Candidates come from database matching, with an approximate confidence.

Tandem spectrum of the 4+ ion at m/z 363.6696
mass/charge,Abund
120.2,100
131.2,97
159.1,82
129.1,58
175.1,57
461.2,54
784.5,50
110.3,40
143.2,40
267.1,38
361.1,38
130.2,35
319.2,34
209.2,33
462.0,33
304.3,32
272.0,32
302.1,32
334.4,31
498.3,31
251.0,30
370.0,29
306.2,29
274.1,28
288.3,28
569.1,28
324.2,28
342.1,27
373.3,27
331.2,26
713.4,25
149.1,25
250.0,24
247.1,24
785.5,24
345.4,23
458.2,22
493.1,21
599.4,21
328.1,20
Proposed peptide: SAADWHANTHWR, secure, 99%
Modifications: none; Elemental formula: C64H86N22O18; Error: +0.2 ppm; Cleavages seen: 7 of 11; Protein's organism: Methylorubrum extorquens; Neutral mass: 1450.649 Da; Residues whose order the peaks leave open: S1-W5
Ion assignments: 175.1 y_1; 461.2 y_7 2+; 784.5 y_6; 361.1 y_2; 498.3 y_3; 370.0 b_7 2+ or y_8 3+; 713.4 y_5; 785.5 y_6 M+1; 599.4 y_4

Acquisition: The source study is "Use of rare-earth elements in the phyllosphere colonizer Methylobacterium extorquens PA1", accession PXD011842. The sample material stems from Methylorubrum extorquens PA1. Cells lysed in 8 M urea by sonication, reduced with TCEP, alkylated with iodoacetamide, trypsin-digested, C18-desalted; nanoLC on a 50 cm EASY-Spray C18 column, Orbitrap Fusion DDA top-speed with HCD and ion-trap MS2. The sample: strain: PA1; material: bacterial cells. Protein digestion was performed with trypsin. The fragmentation method was HCD, and the measurements were made on Orbitrap Fusion. Expect fragment mass errors of up to 0.5 m/z.